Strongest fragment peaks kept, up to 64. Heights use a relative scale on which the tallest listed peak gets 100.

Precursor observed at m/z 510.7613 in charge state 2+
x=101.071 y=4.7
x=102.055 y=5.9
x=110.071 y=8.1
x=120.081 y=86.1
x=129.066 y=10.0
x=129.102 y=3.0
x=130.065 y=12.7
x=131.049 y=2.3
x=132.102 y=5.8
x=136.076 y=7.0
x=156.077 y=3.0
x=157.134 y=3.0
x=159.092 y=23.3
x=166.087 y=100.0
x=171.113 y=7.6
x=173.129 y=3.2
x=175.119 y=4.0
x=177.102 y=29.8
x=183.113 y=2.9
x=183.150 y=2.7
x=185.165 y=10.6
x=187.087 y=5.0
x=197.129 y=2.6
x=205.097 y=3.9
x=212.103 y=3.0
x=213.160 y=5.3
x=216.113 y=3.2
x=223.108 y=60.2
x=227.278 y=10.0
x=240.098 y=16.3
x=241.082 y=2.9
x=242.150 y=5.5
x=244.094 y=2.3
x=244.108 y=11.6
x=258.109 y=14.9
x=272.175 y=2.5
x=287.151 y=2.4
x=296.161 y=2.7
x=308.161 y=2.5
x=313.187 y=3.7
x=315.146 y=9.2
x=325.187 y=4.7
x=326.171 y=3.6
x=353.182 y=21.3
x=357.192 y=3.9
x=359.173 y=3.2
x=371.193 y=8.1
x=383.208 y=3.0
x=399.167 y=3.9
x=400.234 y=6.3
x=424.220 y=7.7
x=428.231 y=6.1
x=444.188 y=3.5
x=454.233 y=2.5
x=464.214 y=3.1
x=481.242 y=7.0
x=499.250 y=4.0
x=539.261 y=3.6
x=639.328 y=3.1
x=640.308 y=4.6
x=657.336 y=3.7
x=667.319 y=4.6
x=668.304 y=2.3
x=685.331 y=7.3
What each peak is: 166.087 = y_1+ +F, 223.108 = y_2+ +G, 258.109 = b_2+ +EQ, 371.193 = b_3+ +L, 499.250 = b_5+ +AG, 685.331 = b_6+ +W, 205.097 = y_2-H2O+, 240.098 = b_2-H2O+, 241.082 = b_2-NH3+, 353.182 = b_3-H2O+, 424.220 = b_4-H2O+, 481.242 = b_5-H2O+, 667.319 = b_6-H2O+, 668.304 = b_6-NH3+, 102.055 = a_1+, 657.336 = a_6+, 129.066 = internal-AG, 171.113 = internal-LG, 216.113 = internal-GW-CO, 242.150 = internal-QL, 244.108 = internal-GW, 313.187 = internal-QLA, 315.146 = internal-AGW, 357.192 = internal-GWL, 428.231 = internal-LAGW, 101.071 = Q immonium, 120.081 = F immonium, 159.092 = W immonium
Best hit: EQLAGWLGF (confidence 0.99)
Modified residues: none; Observed mass: 1019.508 Da; Cleavage: one end was not made by the enzyme

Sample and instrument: Proteolysis: trypsin. Fragmentation: HCD.